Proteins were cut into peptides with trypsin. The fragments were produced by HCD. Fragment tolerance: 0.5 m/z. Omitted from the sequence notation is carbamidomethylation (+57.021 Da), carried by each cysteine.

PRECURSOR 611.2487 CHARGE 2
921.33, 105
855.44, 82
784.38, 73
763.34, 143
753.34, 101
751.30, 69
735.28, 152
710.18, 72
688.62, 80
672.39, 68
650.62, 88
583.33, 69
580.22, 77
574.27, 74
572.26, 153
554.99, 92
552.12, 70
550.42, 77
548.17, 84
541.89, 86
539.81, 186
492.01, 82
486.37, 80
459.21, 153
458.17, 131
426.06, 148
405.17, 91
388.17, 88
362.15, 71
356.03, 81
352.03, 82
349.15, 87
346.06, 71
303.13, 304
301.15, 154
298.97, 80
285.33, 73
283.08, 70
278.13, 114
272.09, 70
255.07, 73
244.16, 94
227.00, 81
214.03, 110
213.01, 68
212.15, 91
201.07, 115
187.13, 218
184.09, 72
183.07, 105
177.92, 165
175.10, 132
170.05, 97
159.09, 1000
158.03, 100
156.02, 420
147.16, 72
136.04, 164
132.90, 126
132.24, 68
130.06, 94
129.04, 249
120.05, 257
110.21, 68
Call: GGWWYNACAH
ID confidence: 99%
Elemental formula: C56H68N16O14S; Mass error: +0.6 ppm; Intensity explained: 32%; Bonds covered: 6 of 9; Precursor neutral mass: 1220.483 Da; Peptide ends: one end was not made by the enzyme
Ion assignments: 136.04 immonium Y, 156.02 y1, 159.09 immonium W, 227.00 y2, 283.08 b3-H2O, 301.15 b3, 458.17 y4, 459.21 a4, 572.26 y5, 735.28 y6, 921.33 y7